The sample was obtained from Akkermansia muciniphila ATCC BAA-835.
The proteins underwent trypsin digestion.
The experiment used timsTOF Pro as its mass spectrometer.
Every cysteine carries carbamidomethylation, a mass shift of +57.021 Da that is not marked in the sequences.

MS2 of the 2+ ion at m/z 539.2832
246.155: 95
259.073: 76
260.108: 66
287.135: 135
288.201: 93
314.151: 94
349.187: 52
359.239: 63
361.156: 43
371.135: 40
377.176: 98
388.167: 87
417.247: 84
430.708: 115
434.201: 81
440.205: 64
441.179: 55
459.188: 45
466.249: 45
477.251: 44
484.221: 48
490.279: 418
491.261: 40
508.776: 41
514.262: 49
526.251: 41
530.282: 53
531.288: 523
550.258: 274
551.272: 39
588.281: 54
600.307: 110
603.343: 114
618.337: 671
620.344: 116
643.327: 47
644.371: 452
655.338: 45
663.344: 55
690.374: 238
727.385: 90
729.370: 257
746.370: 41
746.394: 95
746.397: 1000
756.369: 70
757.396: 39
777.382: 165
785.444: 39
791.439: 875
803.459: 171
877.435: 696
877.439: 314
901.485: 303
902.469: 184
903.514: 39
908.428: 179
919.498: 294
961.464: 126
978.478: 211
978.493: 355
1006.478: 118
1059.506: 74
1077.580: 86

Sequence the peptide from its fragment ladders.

Precursor at m/z 539.2832 and 2+, hence neutral mass 1076.552 Da.

y ions: C-terminus first, starting mass water plus a proton (19.018):
y2 246.155: +227.137 = a gap that may be A + R, or L/I + N, or Q + V (this step gives no order)
y3 359.239: +113.084 = L/I
y4 490.279: +131.040 = M
y5 618.337: +128.058 = Q
y6 746.397: +128.060 = Q
y7 877.439: +131.042 = M
y8 978.493: +101.054 = T
From the last y ion to the intact peptide (MH+): 99.07 = V

These singly charged ions give only part of the sequence: VTMQQML[227.137 Da]. L is written for L/I.

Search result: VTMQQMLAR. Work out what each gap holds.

227.137 Da is AR, whose residues add up to 227.138.
Peptide mass: 1076.547 Da (calculated).

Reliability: high, 90%
Interpreted peaks: 246.155 -> y2 +AR, 359.239 -> y3 +L, 490.279 -> y4 +M, 618.337 -> y5 +Q, 746.397 -> y6 +Q, 877.439 -> y7 +M, 978.493 -> y8 +T, 588.281 -> b5, 729.370 -> y6-NH3, 430.708 -> y7-NH3^2, 961.464 -> y8-NH3, 314.151 -> b3-H2O, 361.156 -> int(TMQ)